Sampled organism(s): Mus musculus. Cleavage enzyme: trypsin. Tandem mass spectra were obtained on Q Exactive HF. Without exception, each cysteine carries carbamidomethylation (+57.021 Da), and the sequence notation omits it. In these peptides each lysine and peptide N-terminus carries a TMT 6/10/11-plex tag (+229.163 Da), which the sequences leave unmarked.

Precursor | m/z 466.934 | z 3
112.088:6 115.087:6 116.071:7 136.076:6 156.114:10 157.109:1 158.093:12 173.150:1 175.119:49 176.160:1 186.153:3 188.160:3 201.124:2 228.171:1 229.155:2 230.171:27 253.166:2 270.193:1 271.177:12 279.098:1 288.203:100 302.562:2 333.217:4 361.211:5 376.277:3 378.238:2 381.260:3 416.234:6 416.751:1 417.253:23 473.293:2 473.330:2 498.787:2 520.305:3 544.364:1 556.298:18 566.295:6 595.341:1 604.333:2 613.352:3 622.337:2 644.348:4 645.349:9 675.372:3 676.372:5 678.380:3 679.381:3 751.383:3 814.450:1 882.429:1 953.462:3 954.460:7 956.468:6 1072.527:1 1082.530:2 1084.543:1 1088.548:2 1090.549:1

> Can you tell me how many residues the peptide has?
It contains 7 residues.

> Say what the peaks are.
{"y(1)+": 175.119, "y(2)+": 288.203, "y(4)+": 566.295, "b(1)+": 361.211, "b(3)++": 417.253, "b(4)++": 498.787, "b(5)++": 556.298, "y(1)-H2O+": 157.109, "y(1)-NH3+": 158.093, "y(2)-H2O+": 270.193, "y(2)-NH3+": 271.177, "a(1)+": 333.217, "int. DY": 279.098, "int. KD": 473.293, "int. KDYD": 751.383, "Imm-R-NH3": 112.088, "Imm-Y": 136.076, "intact tag": 230.171}

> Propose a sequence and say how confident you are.
MKDYDLR, 99%

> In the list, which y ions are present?
y1, y2 and y4.

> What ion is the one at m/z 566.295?
The peak at m/z 566.295 is assigned to y(4)+, which represents the last 4 residues (YDLR), charge 1+.

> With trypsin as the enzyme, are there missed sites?
Missed cleavages: 1; C-terminal to K2.